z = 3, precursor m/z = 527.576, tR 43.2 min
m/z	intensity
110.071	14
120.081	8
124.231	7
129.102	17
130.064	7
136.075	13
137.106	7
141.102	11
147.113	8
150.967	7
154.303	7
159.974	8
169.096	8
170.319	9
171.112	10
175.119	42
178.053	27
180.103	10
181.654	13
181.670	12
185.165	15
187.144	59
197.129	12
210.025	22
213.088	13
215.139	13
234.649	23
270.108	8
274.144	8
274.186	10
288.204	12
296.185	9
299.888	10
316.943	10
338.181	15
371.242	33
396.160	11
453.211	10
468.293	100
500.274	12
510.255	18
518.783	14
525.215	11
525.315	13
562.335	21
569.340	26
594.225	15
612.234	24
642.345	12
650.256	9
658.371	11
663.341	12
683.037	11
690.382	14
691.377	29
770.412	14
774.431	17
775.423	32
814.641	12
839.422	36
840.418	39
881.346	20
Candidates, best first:
1. GSHNESPDGMTPPVR (firm)
Matched intensity: 32%
Cleavages seen: 9 of 14
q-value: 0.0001
From protein: Probable cation-transporting ATPase I (ctpI, P9WPS5)
Residues: 65-79
Organism: Mycobacterium tuberculosis
Observed mass: 1579.706 Da
Order taken from the database: G1-N4, P7-G9
What each peak is:
mz,ion
175.12,y1
274.19,y2
371.24,y3
468.29,y4
234.65,y4(2+)
569.34,y5
396.16,b4
525.22,b5
612.23,b6
881.35,b9
594.23,b6-18
270.11,internal PDG
110.07,H immonium

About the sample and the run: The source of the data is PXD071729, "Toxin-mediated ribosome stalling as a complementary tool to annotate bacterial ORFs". Biological source: Mycobacterium tuberculosis H37Rv. Digestion: trypsin. Spectrometer: Orbitrap Eclipse.